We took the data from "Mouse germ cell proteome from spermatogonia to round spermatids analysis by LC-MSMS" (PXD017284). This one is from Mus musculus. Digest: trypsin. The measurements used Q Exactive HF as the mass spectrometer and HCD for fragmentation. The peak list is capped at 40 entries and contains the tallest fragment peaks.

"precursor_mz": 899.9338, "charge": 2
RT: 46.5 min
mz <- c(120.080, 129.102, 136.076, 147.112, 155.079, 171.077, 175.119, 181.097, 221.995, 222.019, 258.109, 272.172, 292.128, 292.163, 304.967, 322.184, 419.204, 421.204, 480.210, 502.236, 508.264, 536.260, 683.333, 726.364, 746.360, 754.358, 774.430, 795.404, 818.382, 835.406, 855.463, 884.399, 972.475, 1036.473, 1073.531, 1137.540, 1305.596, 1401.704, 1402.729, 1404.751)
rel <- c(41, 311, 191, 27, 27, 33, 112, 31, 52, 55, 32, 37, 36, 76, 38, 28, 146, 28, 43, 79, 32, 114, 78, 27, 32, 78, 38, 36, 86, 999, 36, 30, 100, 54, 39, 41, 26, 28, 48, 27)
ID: YKEQLTPSQLMGM(ox)EK
Probability correct: 0.85
Other candidates: other - 0.15
Formula: C77H127N19O26S2
Theoretical neutral mass: 1797.8641 Da
Error: -6.1 ppm
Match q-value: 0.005
Protein match: Transcription factor A, mitochondrial (Tfam, P40630)
Observed mass: 1797.853 Da
Ions assigned: 129.102 -> y1-H2O | 136.076 -> immonium Y | 147.112 -> y1 | 292.163 -> b2 | 421.204 -> b3 | 480.210 -> y4 | 746.360 -> b6-NH3 | 754.358 -> y13++ | 818.382 -> b14-NH3++ | 972.475 -> y9-CH4SO | 1036.473 -> y9 | 1073.531 -> y10-CH4SO | 1137.540 -> y10